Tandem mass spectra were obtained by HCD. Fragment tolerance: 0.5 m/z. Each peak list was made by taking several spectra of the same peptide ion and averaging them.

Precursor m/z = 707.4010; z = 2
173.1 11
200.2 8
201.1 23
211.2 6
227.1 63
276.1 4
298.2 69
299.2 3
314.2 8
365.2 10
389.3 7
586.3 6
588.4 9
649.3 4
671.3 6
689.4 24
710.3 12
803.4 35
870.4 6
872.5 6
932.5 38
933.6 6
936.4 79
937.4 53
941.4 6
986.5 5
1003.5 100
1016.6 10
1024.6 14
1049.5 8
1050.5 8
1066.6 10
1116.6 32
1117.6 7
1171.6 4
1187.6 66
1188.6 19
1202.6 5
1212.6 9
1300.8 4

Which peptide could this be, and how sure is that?
ILALAETNAQLEK [confident]

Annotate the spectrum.
227.1  b2
276.1  y2
298.2  b3
389.3  y3
588.4  y5
803.4  y7
932.5  y8
933.6  y8 iso1
986.5  y9-NH3
1003.5  y9
1116.6  y10
1117.6  y10 iso1
1187.6  y11
1188.6  y11 iso1
1300.8  y12

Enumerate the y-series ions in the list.
y2, y3, y5, y7, y8, y9, y10, y11 and y12.